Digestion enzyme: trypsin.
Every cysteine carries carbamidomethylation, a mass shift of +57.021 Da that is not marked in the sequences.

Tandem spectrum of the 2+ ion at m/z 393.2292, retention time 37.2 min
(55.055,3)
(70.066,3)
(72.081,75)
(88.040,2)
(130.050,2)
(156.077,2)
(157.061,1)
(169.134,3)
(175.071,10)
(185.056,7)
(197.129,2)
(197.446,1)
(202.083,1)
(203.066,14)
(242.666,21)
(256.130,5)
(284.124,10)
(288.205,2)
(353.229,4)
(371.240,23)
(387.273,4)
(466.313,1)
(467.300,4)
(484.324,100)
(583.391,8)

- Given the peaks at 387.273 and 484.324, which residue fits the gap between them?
  The gap is 97.051, which matches proline (P), residue mass 97.053.

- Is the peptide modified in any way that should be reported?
  Nope.

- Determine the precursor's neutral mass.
  The neutral mass is 784.444 Da, from (m/z − 1.00728) × 2.

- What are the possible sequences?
  DSVPVRI [0.99]

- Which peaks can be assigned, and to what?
  y2 = 288.205, y3 = 387.273, y4 = 484.324, y4++ = 242.666, y5 = 583.391, b2 = 203.066, y4-H2O = 466.313, y4-NH3 = 467.300, b2-H2O = 185.056, b3-H2O = 284.124, a1 = 88.040, a2 = 175.071, internal VP-CO = 169.134, internal VP = 197.129, internal PVR = 353.229, imm(P) = 70.066, imm(V) = 72.081

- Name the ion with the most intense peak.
  That's y4 at m/z 484.324, in other words the last 4 residues (PVRI), charge 1+.

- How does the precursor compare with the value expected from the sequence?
  The theoretical value, m/z 393.2294, yields a relative error of -0.6 ppm.

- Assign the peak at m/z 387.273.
  That's y3 at m/z 387.273, in other words the last 3 residues (VRI), charge 1+.